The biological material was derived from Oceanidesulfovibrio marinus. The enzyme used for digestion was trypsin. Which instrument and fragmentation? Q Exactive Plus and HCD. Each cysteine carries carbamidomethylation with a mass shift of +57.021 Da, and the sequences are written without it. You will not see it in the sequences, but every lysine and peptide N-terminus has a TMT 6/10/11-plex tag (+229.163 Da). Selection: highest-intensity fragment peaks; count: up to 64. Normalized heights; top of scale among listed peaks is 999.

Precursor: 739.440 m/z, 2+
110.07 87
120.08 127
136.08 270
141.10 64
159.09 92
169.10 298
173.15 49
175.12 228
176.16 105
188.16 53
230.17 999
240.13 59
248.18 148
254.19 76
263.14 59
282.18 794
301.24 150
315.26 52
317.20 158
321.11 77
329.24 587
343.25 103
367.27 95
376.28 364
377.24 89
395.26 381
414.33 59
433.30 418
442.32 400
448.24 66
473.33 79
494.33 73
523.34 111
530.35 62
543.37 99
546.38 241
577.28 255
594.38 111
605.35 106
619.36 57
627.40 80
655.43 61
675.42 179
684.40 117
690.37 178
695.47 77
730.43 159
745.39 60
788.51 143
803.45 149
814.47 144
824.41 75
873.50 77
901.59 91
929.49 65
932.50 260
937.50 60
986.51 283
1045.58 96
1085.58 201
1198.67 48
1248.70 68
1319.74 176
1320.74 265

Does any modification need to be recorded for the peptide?
No, nothing to report.

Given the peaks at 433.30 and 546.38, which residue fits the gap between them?
For a gap of 113.08, the match is leucine or isoleucine (L/I), with residue mass 113.08.

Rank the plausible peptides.
SMELLEIGK
Confidence: 99%

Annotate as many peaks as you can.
{"tag ion": 230.17, "y2": 433.30, "y1": 376.28, "b6": 932.50, "b3": 577.28, "y3": 546.38, "y4": 675.42, "b4": 690.37, "precursor-H2O^2+": 730.43, "b1": 317.20, "b5": 803.45, "y5": 788.51, "b7": 1045.58, "y6": 901.59, "b2": 448.24}

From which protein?
ATP synthase subunit alpha (atpA, A0A6P1ZCJ8), residues 60 to 68.

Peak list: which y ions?
y1, y2, y3, y4, y5 and y6.

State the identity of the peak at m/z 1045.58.
The ion b7 gives the peak at m/z 1045.58; it corresponds to the first 7 residues (SMELLEI), charge 1+.

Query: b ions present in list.
b1, b2, b3, b4, b5, b6 and b7.